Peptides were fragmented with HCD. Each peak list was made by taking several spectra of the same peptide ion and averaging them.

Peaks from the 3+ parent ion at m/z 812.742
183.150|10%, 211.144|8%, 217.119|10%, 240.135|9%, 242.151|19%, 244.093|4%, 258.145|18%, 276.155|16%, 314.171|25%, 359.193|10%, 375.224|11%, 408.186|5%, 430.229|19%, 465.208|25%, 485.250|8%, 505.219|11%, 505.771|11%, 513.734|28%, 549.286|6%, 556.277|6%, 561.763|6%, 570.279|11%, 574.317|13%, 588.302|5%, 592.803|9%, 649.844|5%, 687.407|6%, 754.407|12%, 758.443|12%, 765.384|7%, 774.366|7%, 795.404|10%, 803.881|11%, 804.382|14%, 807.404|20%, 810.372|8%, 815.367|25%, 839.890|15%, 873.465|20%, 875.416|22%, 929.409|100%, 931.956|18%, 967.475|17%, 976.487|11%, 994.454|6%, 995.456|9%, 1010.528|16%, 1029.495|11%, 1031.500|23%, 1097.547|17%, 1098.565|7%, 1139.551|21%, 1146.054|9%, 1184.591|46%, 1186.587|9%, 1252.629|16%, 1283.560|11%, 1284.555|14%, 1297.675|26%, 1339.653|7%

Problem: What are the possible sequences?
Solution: RQAEGSGENPLISSHDALAQVEK [0.99]

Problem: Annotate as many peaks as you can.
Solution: 183.150: internal PL-28 | 211.144: internal PL | 244.093: internal EN | 258.145: y2-18 | 276.155: y2 | 375.224: y3 | 408.186: b8^2 | 465.208: b9^2 | 485.250: b4 | 505.219: b10-17^2 | 505.771: y9^2 | 513.734: b10^2 | 549.286: y10^2 | 561.763: b11-17^2 | 570.279: b11^2 | 574.317: y5 | 592.803: y11^2 | 687.407: y6 | 754.407: y14^2 | 758.443: y7 | 815.367: b8 | 839.890: b16^2 | 873.465: y8 | 875.416: b17^2 | 929.409: b9 | 931.956: b18^2 | 967.475: b19^2 | 976.487: y19^2 | 1010.528: y9 | 1031.500: b20^2 | 1097.547: y10 | 1098.565: y10 iso1 | 1139.551: b11 | 1184.591: y11 | 1252.629: b12 | 1297.675: y12 | 1339.653: b13